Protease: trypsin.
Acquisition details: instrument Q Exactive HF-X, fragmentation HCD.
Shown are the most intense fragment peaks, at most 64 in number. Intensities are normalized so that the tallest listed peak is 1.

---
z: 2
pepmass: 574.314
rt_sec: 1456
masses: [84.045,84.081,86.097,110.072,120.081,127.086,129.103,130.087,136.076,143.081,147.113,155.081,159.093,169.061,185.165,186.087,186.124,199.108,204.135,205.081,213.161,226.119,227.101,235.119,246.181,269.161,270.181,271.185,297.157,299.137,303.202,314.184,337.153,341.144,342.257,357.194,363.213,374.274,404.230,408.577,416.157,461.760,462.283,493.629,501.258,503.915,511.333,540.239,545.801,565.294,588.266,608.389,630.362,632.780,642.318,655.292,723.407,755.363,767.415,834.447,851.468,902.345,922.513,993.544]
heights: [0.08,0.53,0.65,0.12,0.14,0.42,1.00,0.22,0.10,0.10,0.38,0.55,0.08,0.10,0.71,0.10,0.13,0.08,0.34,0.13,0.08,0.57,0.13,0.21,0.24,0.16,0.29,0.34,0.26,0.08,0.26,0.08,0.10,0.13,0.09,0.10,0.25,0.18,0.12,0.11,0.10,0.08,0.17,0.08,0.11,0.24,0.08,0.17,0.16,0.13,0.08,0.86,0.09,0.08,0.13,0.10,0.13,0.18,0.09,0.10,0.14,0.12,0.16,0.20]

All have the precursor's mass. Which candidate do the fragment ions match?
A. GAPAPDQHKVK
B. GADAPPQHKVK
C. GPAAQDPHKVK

C = GPAAQDPHKVK.

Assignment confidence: 0.99
Peak annotations: y1 = 147.113, y2 = 246.181, y3 = 374.274, y4 = 511.333, y5 = 608.389, y6 = 723.407, y7 = 851.468, y8 = 922.513, y8(2+) = 461.760, y9 = 993.544, y10(2+) = 545.801, b2 = 155.081, b3 = 226.119, b4 = 297.157, b6 = 540.239, b10(2+) = 501.258, y1-H2O = 129.103, y1-NH3 = 130.087, y7-NH3 = 834.447, a2 = 127.086, a4 = 269.161, int. QDP = 341.144, int. PHK = 363.213, int. PHKV = 462.283, Q-NH3 immonium = 84.045, K-NH3 immonium = 84.081, H immonium = 110.072